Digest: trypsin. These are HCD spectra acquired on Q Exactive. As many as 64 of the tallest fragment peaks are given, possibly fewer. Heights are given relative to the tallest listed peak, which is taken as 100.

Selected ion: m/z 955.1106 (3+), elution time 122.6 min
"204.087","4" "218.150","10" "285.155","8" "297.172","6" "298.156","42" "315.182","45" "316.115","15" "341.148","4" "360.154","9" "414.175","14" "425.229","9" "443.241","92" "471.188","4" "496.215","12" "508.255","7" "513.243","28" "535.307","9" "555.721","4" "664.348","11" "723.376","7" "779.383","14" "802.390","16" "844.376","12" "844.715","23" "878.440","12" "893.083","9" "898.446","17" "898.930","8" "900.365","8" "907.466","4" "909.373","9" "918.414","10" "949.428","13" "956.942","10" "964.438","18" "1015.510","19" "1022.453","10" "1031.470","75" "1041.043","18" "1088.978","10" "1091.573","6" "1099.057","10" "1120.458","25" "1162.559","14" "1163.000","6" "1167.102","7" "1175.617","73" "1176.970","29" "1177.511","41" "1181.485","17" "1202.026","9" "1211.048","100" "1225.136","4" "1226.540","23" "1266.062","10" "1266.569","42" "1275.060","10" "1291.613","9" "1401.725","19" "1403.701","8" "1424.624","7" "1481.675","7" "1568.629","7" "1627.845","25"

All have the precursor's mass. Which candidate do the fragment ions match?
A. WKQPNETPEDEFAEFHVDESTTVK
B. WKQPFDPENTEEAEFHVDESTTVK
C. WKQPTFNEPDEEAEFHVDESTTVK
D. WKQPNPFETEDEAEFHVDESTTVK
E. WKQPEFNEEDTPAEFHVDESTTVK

Option B: WKQPFDPENTEEAEFHVDESTTVK. Matched b and y ions: 12 for A, 16 for B, 12 for C, 13 for D and 12 for E.

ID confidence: 99%
Labelled peaks:
297.172 b2-H2O
298.156 b2-NH3
315.182 b2
341.148 PEN internal
360.154 PFD internal
414.175 EFH internal
425.229 b3-H2O
443.241 b3
508.255 y9²⁺
513.243 EFHV internal
535.307 y5
664.348 y6
779.383 y7
802.390 b6
878.440 y8
893.083 y23³⁺
918.414 y16²⁺
949.428 parent-NH3³⁺
1015.510 y9
1022.453 y18-H2O²⁺
1031.470 y18²⁺
1088.978 y19²⁺
1162.559 y10
1202.026 y21-H2O²⁺
1211.048 y21²⁺
1226.540 b10-NH3
1266.062 y22-H2O²⁺
1266.569 y22-NH3²⁺
1275.060 y22²⁺
1291.613 y11